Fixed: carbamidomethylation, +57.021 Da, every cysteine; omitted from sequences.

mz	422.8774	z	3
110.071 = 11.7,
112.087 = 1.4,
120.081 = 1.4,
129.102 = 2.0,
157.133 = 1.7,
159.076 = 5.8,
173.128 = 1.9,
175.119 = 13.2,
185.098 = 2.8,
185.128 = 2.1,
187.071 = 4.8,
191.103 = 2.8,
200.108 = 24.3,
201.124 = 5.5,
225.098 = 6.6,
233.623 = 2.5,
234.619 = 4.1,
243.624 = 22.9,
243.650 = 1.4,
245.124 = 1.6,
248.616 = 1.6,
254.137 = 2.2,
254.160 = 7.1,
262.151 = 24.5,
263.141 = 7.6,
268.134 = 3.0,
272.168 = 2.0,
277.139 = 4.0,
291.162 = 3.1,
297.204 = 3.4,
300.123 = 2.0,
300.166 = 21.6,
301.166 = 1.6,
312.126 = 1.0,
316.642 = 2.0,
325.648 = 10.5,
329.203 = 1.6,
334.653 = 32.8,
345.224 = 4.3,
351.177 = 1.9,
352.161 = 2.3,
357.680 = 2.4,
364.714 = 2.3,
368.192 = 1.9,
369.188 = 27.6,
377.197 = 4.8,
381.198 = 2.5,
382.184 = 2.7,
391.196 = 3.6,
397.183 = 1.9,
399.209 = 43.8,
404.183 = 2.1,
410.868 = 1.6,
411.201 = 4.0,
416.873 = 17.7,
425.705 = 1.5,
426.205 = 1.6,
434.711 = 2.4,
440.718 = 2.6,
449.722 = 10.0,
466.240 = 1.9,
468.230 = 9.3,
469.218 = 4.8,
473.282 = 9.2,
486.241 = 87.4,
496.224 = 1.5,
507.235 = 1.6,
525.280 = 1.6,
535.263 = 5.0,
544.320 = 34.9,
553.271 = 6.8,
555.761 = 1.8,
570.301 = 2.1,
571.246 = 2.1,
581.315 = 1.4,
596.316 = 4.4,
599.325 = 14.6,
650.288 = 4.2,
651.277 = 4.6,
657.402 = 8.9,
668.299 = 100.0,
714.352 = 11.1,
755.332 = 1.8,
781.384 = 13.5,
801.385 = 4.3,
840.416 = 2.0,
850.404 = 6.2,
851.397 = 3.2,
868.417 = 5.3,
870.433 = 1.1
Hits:
#1 PRDPSDLSHSR (very strong, 99%)
Modified residues: none
Molecular formula: C51H83N19O19
Precursor error: -0.7 ppm
Matched intensity: 82%
Cleavages seen: 9 of 10
Source protein: Endonuclease/exonuclease/phosphatase family domain-containing protein 1 (EEPD1, Q7L9B9)
Assignments: 110.07 (H immonium), 112.09 (R-NH3 immonium), 173.13 (int. LS-CO), 175.12 (y1), 185.10 (b3(2+)), 191.10 (y3-H2O(2+)), 200.11 (y3(2+)), 201.12 (int. LS), 225.10 (int. SH), 233.62 (b4(2+)), 234.62 (y4-H2O(2+)), 243.62 (y4(2+)), 245.12 (y2-NH3), 254.16 (b2), 262.15 (y2), 268.13 (b5-H2O(2+)), 277.14 (b5(2+)), 291.16 (y5-H2O(2+)), 300.17 (y5(2+)), 325.65 (b6-H2O(2+)), 334.65 (b6(2+)), 351.18 (b3-H2O), 352.16 (b3-NH3), 357.68 (y6(2+)), 369.19 (b3), 381.20 (y3-H2O), 382.18 (y3-NH3), 391.20 (b7(2+)), 399.21 (y3), 416.87 (p-H2O(3+)), 425.71 (b8-H2O(2+)), 426.21 (b8-H2O(2+) isotope), 434.71 (b8(2+)), 440.72 (y8-H2O(2+)), 449.72 (y8(2+)), 466.24 (b4), 468.23 (y4-H2O), 469.22 (y4-NH3), 486.24 (y4), 507.24 (y9(2+)), 525.28 (a5), 535.26 (b5-H2O), 553.27 (b5), 581.32 (y5-H2O), 599.33 (y5), 650.29 (b6-H2O), 651.28 (b6-NH3), 668.30 (b6), 714.35 (y6), 781.38 (b7), 801.39 (y7), 840.42 (a8), 850.40 (b8-H2O), 868.42 (b8)

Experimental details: Taxonomy: Homo sapiens. The experiment used HCD for fragmentation.